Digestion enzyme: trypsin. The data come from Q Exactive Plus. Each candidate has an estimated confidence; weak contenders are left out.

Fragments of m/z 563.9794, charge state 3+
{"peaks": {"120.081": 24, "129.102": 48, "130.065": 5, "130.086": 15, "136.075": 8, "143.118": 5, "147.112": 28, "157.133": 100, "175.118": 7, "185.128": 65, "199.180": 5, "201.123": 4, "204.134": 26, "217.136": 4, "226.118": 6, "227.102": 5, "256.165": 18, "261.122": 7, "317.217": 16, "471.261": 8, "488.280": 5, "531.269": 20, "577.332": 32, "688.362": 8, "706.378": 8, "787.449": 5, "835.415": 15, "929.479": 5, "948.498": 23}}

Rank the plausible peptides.
ALALMNKLEEPYLGK - confident, 99%

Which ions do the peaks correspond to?
129.102 -> y1-H2O; 130.086 -> y1-NH3; 136.075 -> imm. Y; 147.112 -> y1; 157.133 -> a2; 185.128 -> b2; 204.134 -> y2; 227.102 -> int(EP); 256.165 -> b3; 261.122 -> int(PY); 317.217 -> y3; 577.332 -> y5; 688.362 -> y6-H2O; 706.378 -> y6; 835.415 -> y7; 948.498 -> y8

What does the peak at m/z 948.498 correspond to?
The ion y8 accounts for m/z 948.498: the last 8 residues (LEEPYLGK), charge 1+.

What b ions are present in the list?
b2 and b3.